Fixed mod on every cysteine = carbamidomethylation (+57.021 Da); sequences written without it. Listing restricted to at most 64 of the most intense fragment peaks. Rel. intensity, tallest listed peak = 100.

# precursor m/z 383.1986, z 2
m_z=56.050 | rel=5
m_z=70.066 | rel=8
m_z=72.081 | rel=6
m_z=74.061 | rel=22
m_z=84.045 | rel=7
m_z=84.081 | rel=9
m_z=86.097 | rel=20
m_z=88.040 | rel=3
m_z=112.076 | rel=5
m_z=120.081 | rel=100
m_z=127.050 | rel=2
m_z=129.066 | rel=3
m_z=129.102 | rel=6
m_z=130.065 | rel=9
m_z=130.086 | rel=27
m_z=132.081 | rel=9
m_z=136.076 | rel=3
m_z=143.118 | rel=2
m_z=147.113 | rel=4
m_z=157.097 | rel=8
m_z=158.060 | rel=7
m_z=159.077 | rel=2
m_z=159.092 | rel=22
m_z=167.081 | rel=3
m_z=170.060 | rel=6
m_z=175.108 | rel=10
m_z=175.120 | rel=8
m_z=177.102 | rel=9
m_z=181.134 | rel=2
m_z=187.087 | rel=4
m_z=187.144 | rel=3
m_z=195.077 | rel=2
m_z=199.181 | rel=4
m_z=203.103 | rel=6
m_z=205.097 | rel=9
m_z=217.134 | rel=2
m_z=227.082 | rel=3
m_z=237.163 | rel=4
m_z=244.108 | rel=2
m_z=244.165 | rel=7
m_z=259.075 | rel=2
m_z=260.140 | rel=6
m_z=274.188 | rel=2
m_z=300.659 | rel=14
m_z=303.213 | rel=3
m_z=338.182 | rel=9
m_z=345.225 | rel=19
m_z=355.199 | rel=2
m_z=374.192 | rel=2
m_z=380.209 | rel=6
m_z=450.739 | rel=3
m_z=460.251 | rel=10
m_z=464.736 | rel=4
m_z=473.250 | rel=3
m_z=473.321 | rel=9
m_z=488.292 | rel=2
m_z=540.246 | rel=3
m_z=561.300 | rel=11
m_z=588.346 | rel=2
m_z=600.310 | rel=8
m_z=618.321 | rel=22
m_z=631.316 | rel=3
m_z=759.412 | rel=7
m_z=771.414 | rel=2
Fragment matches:
- y1, 175.120
- y2, 274.188
- y3, 345.225
- y4, 460.251
- y5, 561.300
- y6, 618.321
- b2, 205.097
- y6-H2O, 600.310
- y6-H2O++, 300.659
- b2-H2O, 187.087
- a2, 177.102
- prec-H2O++, 374.192
- int(GT), 159.077
- immonium V, 72.081
- immonium T, 74.061
- immonium D, 88.040
- immonium F, 120.081
Peptide matches:
  FGTDAVR (confidence 99%)
Mods: none
Formula: C33H52N10O11
Calculated mass: 764.3817 Da
Share of listed intensity explained: 48%
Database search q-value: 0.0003
Protein match: Uncharacterized protein (PBR_0730, D8DT51)
Precursor neutral mass: 764.383 Da
Order taken from the database: none

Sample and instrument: The sample originates from Segatella baroniae B14. Experimental condition: strain: B14; material: cells; medium: M2-B. Digested with trypsin. The mass spectrometer used was Q Exactive HF, with HCD as the fragmentation method.